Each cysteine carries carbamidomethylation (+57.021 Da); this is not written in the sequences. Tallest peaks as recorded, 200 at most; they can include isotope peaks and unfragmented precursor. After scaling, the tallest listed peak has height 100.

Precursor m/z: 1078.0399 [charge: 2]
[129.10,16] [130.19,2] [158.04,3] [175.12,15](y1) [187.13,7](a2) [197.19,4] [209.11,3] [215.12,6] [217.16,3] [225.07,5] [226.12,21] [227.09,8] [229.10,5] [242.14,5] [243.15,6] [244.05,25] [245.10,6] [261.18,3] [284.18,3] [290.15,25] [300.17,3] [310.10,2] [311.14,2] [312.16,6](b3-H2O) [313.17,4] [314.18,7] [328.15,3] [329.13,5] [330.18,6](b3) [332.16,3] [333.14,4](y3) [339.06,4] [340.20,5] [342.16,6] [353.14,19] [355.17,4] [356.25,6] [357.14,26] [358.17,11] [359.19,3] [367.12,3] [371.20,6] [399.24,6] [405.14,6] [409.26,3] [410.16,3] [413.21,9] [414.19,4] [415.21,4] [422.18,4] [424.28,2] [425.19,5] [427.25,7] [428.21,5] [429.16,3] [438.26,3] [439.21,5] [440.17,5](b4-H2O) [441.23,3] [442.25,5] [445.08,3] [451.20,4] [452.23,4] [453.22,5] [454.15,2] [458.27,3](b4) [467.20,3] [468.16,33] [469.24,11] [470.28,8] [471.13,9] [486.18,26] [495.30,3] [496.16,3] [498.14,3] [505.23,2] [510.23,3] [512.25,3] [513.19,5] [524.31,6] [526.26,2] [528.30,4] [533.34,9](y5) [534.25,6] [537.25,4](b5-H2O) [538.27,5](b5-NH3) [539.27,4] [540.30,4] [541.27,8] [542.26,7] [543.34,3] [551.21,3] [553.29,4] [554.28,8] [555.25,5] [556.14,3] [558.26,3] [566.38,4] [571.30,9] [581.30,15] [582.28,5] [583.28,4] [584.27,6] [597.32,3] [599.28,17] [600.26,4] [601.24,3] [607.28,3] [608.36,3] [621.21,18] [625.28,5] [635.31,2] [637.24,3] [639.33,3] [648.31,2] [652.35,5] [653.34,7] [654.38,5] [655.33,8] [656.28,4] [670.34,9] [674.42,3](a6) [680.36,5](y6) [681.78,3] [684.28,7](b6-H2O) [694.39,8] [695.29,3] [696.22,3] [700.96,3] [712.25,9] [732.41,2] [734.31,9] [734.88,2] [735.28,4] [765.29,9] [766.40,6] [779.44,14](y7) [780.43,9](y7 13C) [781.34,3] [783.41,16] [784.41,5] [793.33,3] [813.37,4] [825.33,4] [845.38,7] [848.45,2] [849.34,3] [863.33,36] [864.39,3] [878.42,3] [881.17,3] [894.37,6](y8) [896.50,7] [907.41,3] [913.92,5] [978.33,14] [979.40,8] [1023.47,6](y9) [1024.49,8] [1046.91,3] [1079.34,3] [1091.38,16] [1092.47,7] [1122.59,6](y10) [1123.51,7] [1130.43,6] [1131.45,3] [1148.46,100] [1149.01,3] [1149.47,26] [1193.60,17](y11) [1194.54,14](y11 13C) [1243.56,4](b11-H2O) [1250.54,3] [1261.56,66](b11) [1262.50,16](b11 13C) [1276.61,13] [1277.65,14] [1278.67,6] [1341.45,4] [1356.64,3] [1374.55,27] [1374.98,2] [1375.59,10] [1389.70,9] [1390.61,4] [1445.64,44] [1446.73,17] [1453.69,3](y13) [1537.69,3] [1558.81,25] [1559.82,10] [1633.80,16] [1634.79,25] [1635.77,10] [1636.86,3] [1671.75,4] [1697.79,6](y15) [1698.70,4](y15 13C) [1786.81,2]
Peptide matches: {"DVDKPFLM[+15.9949]AVEDVFSITGR": "90%"}
PTMs: oxidation on M8
Formula: C96H151N23O31S
Precursor mass error: -0.7 ppm

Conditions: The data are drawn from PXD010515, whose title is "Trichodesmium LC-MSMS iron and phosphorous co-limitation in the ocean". The sample was taken from Trichodesmium erythraeum IMS101. Experimental condition: strain: IMS101. The protease used was trypsin. The mass spectrometer used for acquisition was Orbitrap Fusion. Fragment masses are of low resolution, good to about 0.5 m/z.